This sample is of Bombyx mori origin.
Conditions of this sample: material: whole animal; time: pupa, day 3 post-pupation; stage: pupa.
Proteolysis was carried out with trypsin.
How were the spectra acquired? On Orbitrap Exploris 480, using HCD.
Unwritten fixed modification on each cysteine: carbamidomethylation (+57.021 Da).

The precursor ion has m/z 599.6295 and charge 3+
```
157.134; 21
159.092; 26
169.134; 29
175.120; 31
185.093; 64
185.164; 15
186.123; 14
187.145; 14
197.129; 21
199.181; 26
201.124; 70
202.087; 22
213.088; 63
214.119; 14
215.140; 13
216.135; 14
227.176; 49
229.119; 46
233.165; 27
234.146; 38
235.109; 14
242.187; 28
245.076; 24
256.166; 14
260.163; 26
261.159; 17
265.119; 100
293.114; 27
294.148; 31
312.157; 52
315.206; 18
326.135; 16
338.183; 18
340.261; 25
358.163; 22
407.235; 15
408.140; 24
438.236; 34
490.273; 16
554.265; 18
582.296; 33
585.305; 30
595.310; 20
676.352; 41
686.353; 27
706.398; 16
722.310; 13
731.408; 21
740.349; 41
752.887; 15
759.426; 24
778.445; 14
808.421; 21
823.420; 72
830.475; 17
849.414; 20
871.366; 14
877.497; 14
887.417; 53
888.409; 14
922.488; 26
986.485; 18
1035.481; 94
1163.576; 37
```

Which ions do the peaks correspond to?
234.15 -> y2 +SK, 438.24 -> y4 +GF, 585.31 -> y5 +F, 686.35 -> y6 +T, 849.41 -> y7 +Y, 1035.48 -> y9 +GE, 1163.58 -> y10 +K, 582.30 -> y10++, 752.89 -> y13++ +DIL, 293.11 -> b2 +YE, 408.14 -> b3 +D, 216.14 -> y2-H2O, 265.12 -> a2, 358.16 -> EDI internal

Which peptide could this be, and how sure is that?
YEDILKGEYTFGFSK
Confidence in the match: 0.99
Also possible: none
Likely also present: DPVFWM[+15.9949]IM[+15.9949]K (2+, m/z 599.78): 213.09 -> b2, 294.15 -> y2, 312.16 -> b3, 407.24 -> y3, 740.35 -> y5, 887.42 -> y6, 986.49 -> y7